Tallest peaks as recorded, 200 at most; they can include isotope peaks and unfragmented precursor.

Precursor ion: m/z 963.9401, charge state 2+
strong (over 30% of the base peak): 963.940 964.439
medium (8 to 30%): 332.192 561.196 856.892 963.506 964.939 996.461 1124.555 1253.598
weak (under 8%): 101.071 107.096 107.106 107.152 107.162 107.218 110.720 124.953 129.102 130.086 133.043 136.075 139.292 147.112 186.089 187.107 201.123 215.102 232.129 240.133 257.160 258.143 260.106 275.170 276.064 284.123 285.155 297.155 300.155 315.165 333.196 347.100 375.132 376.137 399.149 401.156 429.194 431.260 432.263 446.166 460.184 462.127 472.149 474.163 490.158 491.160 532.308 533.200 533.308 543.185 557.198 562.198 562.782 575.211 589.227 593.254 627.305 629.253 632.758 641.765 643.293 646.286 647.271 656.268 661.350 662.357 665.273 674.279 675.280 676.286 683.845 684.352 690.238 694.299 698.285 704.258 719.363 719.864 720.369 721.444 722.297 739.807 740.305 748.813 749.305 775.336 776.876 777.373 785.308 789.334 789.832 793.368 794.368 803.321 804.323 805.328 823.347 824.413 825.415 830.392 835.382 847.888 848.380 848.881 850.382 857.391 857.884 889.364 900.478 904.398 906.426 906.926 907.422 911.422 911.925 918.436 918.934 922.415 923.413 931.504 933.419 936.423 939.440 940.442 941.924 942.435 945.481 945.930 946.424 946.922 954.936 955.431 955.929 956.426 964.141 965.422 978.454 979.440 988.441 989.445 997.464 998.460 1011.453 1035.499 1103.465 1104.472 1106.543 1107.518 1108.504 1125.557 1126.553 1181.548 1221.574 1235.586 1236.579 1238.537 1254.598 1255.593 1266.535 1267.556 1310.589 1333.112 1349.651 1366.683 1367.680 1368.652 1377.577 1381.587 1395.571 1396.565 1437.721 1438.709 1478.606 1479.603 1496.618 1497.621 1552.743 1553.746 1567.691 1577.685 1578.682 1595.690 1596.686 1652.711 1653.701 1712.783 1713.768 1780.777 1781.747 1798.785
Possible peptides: {"DVC[Carbamidomethyl]DALEKGDYETVGQK": "99%"}
Calculated mass: 1925.8677 Da
Bond coverage: 16 of 16
Residues the ladder does not order: none
Fragment annotation: 147.112 (y(1)) | 275.170 (y(2)) | 332.192 (y(3)) | 431.260 (y(4)) | 532.308 (y(5)) | 661.350 (y(6)) | 824.413 (y(7)) | 939.440 (y(8)) | 996.461 (y(9)) | 1124.555 (y(10)) | 562.782 (y(10)^2+) | 1253.598 (y(11)) | 627.305 (y(11)^2+) | 1366.683 (y(12)) | 683.845 (y(12)^2+) | 1437.721 (y(13)) | 719.363 (y(13)^2+) | 1552.743 (y(14)) | 776.876 (y(14)^2+) | 1712.783 (y(15)) | 856.892 (y(15)^2+) | 906.426 (y(16)^2+) | 215.102 (b(2)) | 375.132 (b(3)) | 490.158 (b(4)) | 561.196 (b(5)) | 674.279 (b(6)) | 803.321 (b(7)) | 988.441 (b(9)) | 1103.465 (b(10)) | 1266.535 (b(11)) | 1395.571 (b(12)) | 698.285 (b(12)^2+) | 1496.618 (b(13)) | 748.813 (b(13)^2+) | 1595.690 (b(14)) | 1652.711 (b(15)) | 1780.777 (b(16)) | 129.102 (y(1)-H2O) | 130.086 (y(1)-NH3) | 257.160 (y(2)-H2O) | 258.143 (y(2)-NH3) | 315.165 (y(3)-NH3) | 922.415 (y(8)-NH3) | 978.454 (y(9)-H2O) | 979.440 (y(9)-NH3) | 1106.543 (y(10)-H2O) | 1235.586 (y(11)-H2O) | 1349.651 (y(12)-NH3) | 847.888 (y(15)-H2O^2+) | 848.380 (y(15)-NH3^2+) | 472.149 (b(4)-H2O) | 543.185 (b(5)-H2O) | 656.268 (b(6)-H2O) | 785.308 (b(7)-H2O) | 1478.606 (b(13)-H2O) | 739.807 (b(13)-H2O^2+) | 1577.685 (b(14)-H2O) | 789.334 (b(14)-H2O^2+) | 187.107 (a(2)) | 533.200 (a(5)) | 646.286 (a(6)) | 1238.537 (a(11)) | 1567.691 (a(14)) | 954.936 (precursor-H2O^2+) | 955.431 (precursor-NH3^2+) | 963.940 (precursor^2+) | 186.089 (int(GQ)) | 201.123 (int(TV)) | 260.106 (int(VC[Carbamidomethyl])) | 276.064 (int(C[Carbamidomethyl]D)) | 285.155 (int(VGQ)) | 300.155 (int(DAL)) | 347.100 (int(C[Carbamidomethyl]DA)) | 429.194 (int(DALE)) | 446.166 (int(VC[Carbamidomethyl]DA)) | 460.184 (int(C[Carbamidomethyl]DAL)) | 101.071 (Q immonium) | 133.043 (C(cam) immonium) | 136.075 (Y immonium) | 333.196 (y(3) iso1) | 376.137 (b(3) iso1) | 432.263 (y(4) iso1) | 491.160 (b(4) iso1) | 533.308 (y(5) iso1) | 562.198 (b(5) iso1) | 662.357 (y(6) iso1) | 675.280 (b(6) iso1) | 676.286 (b(6) iso2) | 684.352 (y(12)^2+ iso1) | 719.864 (y(13)^2+ iso1) | 720.369 (y(13)^2+ iso2) | 740.305 (b(13)-H2O^2+ iso1) | 777.373 (y(14)^2+ iso1) | 789.832 (b(14)-H2O^2+ iso1) | 804.323 (b(7) iso1) | 805.328 (b(7) iso2) | 825.415 (y(7) iso1) | 848.881 (y(15)-NH3^2+ iso1) | 857.391 (y(15)^2+ iso1) | 906.926 (y(16)^2+ iso1) | 907.422 (y(16)^2+ iso2) | 923.413 (y(8)-NH3 iso1) | 940.442 (y(8) iso1) | 955.929 (precursor-NH3^2+ iso1) | 956.426 (precursor-NH3^2+ iso2) | 964.439 (precursor^2+ iso1) | 964.939 (precursor^2+ iso2) | 989.445 (b(9) iso1) | 997.464 (y(9) iso1) | 998.460 (y(9) iso2) | 1104.472 (b(10) iso1) | 1125.557 (y(10) iso1) | 1126.553 (y(10) iso2) | 1236.579 (y(11)-H2O iso1) | 1254.598 (y(11) iso1) | 1255.593 (y(11) iso2) | 1367.680 (y(12) iso1) | 1396.565 (b(12) iso1) | 1479.603 (b(13)-H2O iso1) | 1497.621 (b(13) iso1) | 1553.746 (y(14) iso1) | 1578.682 (b(14)-H2O iso1) | 1596.686 (b(14) iso1) | 1653.701 (b(15) iso1)

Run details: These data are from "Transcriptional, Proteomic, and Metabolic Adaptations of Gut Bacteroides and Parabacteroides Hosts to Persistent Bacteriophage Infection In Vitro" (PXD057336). enzyme=trypsin. The peptide ions were fragmented by HCD; the mass spectrometer was Orbitrap Exploris 480.